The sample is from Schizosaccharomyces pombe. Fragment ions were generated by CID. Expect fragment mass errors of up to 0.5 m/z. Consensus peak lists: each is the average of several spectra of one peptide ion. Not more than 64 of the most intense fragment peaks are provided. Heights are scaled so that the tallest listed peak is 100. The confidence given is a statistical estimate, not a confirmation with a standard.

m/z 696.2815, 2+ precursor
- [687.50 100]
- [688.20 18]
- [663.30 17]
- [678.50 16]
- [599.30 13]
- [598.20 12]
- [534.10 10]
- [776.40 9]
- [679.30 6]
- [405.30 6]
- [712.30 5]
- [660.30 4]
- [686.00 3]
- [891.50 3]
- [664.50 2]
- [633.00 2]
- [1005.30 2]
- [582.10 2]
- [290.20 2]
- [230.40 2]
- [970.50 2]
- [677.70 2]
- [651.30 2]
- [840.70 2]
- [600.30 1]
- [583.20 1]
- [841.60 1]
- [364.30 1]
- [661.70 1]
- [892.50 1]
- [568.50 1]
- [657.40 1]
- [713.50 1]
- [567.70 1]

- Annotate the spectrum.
  parent-H2O(2+) (687.50), parent-NH3(2+) (688.20), y5 (663.30), b5-NH3 (599.30), b5-H2O (598.20), y4 (534.10), y6 (776.40), y3 (405.30), b6-NH3 (712.30), y7 (891.50), y8 (1005.30), y2 (290.20), b5-NH3 13C (600.30), y7 13C (892.50)

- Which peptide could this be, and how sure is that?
  QEENDLEEDDR
Confidence in the match: 99%

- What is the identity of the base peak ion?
  What appears at m/z 687.50 is parent-H2O(2+), namely the whole peptide after loss of water.

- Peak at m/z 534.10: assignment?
  The signal at m/z 534.10 is annotated y4: the last 4 residues (EDDR), charge 1+.

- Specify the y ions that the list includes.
  y2, y3, y4, y5, y6, y7 and y8.

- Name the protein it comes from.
  Transcription initiation factor TFIID subunit 11 (taf11, Q9US54), residues 55 to 65.